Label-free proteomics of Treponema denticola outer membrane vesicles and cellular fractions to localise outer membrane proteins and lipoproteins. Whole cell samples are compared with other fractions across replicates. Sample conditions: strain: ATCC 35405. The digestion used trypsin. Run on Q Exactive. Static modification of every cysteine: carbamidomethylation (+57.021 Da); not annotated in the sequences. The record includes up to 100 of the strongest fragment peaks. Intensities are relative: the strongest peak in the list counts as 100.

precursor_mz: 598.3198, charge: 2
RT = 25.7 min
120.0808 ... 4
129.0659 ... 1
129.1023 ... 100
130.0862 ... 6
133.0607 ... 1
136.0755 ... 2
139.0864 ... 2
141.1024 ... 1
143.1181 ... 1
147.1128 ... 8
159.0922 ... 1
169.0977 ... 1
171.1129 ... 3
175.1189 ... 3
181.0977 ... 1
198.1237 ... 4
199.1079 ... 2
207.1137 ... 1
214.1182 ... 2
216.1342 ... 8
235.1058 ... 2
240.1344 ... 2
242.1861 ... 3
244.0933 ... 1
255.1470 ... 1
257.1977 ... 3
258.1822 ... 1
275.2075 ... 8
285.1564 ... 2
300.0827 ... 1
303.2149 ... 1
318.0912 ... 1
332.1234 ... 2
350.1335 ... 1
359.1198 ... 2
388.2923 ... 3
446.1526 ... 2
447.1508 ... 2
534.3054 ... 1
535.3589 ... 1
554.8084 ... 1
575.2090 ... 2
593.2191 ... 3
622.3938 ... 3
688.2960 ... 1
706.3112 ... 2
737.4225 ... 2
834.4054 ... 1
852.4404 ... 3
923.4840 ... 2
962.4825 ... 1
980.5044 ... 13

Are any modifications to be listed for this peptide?
Modifications to report: none.

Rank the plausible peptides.
SKGADDSFLKK
Assignment confidence: near certain, 99%
Alternatives: n/a

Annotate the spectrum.
imm F: 120.0808
y(1)-H2O: 129.1023
y(1)-NH3: 130.0862
y(1): 147.1128
b(2)-H2O: 198.1237
b(2)-NH3: 199.1079
b(2): 216.1342
int. GAD: 244.0933
b(3)-H2O: 255.1470
y(2)-H2O: 257.1977
y(2)-NH3: 258.1822
y(2): 275.2075
int. DDS-H2O: 300.0827
int. DDS: 318.0912
int. DSF-H2O: 332.1234
int. DSF: 350.1335
int. GADD: 359.1198
y(3): 388.2923
y(4): 535.3589
y(10)++: 554.8084
y(5): 622.3938
y(6): 737.4225
y(7): 852.4404
y(8): 923.4840
y(9): 980.5044

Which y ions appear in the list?
y1, y2, y3, y4, y5, y6, y7, y8, y9 and y10.

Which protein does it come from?
OmpA family protein (TDE_2028, Q73L37), residues 264 to 274.

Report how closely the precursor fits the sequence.
Theoretical m/z 598.3195; mass error +0.5 ppm.

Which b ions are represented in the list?
b2.